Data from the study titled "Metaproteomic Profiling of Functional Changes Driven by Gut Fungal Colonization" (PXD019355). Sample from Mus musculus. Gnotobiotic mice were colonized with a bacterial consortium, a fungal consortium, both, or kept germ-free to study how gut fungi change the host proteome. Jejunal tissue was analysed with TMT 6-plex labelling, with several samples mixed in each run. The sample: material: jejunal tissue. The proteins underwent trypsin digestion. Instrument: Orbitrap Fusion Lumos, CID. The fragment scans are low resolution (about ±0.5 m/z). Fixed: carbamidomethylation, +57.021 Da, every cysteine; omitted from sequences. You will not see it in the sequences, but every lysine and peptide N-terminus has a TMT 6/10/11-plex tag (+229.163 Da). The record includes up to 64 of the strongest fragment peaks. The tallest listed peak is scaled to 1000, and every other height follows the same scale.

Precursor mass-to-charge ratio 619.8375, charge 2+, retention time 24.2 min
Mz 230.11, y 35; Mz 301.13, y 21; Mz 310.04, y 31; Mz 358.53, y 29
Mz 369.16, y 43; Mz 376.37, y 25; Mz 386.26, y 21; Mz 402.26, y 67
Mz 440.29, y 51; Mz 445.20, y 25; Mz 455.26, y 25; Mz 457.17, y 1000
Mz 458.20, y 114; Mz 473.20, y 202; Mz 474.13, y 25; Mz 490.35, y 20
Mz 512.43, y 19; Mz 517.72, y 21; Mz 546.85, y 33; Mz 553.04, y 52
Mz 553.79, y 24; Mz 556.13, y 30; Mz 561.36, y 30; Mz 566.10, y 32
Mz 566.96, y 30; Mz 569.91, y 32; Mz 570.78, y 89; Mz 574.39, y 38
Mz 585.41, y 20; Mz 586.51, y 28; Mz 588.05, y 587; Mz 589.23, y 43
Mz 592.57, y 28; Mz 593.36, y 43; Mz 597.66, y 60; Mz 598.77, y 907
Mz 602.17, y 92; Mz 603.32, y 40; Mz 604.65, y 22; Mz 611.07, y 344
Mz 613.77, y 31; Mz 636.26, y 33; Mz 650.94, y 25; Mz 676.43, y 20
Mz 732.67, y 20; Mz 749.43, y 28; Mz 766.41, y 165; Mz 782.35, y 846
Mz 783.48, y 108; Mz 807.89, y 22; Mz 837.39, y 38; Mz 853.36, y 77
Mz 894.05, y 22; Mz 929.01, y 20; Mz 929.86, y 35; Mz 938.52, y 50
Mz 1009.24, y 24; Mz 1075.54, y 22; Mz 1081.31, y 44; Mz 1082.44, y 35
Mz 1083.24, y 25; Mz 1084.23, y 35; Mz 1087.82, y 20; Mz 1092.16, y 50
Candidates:
1) ATAPPDAPNR 99%
Formula: C50[13C]4H88N15[15N]O17
Share of listed intensity explained: 53%
Bond coverage: 5 of 9
Protein: Vinculin (Vcl, Q64727)
Species: Mus musculus
Termini: one end was not made by the enzyme
Order not fixed by the main ion series: P4-D6, P8-R10
Peak identities:
Mz 230.11, y 35, label unknown; Mz 301.13, y 21, label b1; Mz 310.04, y 31, label unknown; Mz 358.53, y 29, label unknown
Mz 369.16, y 43, label y3-NH3; Mz 376.37, y 25, label unknown; Mz 386.26, y 21, label y3; Mz 402.26, y 67, label b2
Mz 440.29, y 51, label y4-NH3; Mz 445.20, y 25, label a3; Mz 455.26, y 25, label b3-H2O; Mz 457.17, y 1000, label y4
Mz 458.20, y 114, label y4 iso1; Mz 473.20, y 202, label b3; Mz 474.13, y 25, label b3 iso1; Mz 490.35, y 20, label unknown
Mz 512.43, y 19, label unknown; Mz 517.72, y 21, label unknown; Mz 546.85, y 33, label unknown; Mz 553.04, y 52, label unknown
Mz 553.79, y 24, label unknown; Mz 556.13, y 30, label unknown; Mz 561.36, y 30, label unknown; Mz 566.10, y 32, label unknown
Mz 566.96, y 30, label unknown; Mz 569.91, y 32, label unknown; Mz 570.78, y 89, label unknown; Mz 574.39, y 38, label unknown
Mz 585.41, y 20, label unknown; Mz 586.51, y 28, label unknown; Mz 588.05, y 587, label unknown; Mz 589.23, y 43, label unknown
Mz 592.57, y 28, label unknown; Mz 593.36, y 43, label unknown; Mz 597.66, y 60, label unknown; Mz 598.77, y 907, label unknown
Mz 602.17, y 92, label unknown; Mz 603.32, y 40, label unknown; Mz 604.65, y 22, label unknown; Mz 611.07, y 344, label parent-H2O++
Mz 613.77, y 31, label unknown; Mz 636.26, y 33, label unknown; Mz 650.94, y 25, label unknown; Mz 676.43, y 20, label unknown
Mz 732.67, y 20, label unknown; Mz 749.43, y 28, label y7-NH3; Mz 766.41, y 165, label y7; Mz 782.35, y 846, label b6
Mz 783.48, y 108, label b6 iso1; Mz 807.89, y 22, label unknown; Mz 837.39, y 38, label y8; Mz 853.36, y 77, label b7
Mz 894.05, y 22, label unknown; Mz 929.01, y 20, label unknown; Mz 929.86, y 35, label unknown; Mz 938.52, y 50, label y9
Mz 1009.24, y 24, label unknown; Mz 1075.54, y 22, label unknown; Mz 1081.31, y 44, label unknown; Mz 1082.44, y 35, label unknown
Mz 1083.24, y 25, label unknown; Mz 1084.23, y 35, label unknown; Mz 1087.82, y 20, label unknown; Mz 1092.16, y 50, label unknown